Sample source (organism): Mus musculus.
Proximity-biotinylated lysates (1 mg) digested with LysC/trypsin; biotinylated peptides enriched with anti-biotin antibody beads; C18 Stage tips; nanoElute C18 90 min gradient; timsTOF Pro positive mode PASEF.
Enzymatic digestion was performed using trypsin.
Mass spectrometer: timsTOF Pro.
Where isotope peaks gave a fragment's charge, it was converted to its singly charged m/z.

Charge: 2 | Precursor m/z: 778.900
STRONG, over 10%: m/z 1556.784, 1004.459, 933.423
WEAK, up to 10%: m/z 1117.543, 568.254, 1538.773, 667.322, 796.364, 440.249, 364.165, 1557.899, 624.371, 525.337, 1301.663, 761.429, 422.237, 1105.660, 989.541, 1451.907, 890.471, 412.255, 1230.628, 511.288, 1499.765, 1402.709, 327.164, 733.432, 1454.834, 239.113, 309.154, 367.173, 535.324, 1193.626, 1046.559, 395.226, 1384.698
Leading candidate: GPTALLAHEVGFGC(cam)K
How sure: firm
Explained intensity: 88%; Cleavages seen: 12 of 14; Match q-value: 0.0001; Taxon: Mus musculus; Neutral mass: 1555.785 Da; Residues the ladder does not order: G13-K15
Fragment assignments: [(309.154, "b4-H2O"), (327.164, "b4"), (364.165, "y3"), (412.255, "a5"), (422.237, "b5-H2O"), (440.249, "b5"), (535.324, "b6-H2O"), (568.254, "y5"), (624.371, "b7"), (667.322, "y6"), (733.432, "a8"), (761.429, "b8"), (796.364, "y7"), (890.471, "b9"), (933.423, "y8"), (989.541, "b10"), (1004.459, "y9"), (1046.559, "b11"), (1117.543, "y10"), (1193.626, "b12"), (1230.628, "y11"), (1301.663, "y12"), (1384.698, "y13-H2O"), (1402.709, "y13"), (1499.765, "y14"), (1556.784, "prec")]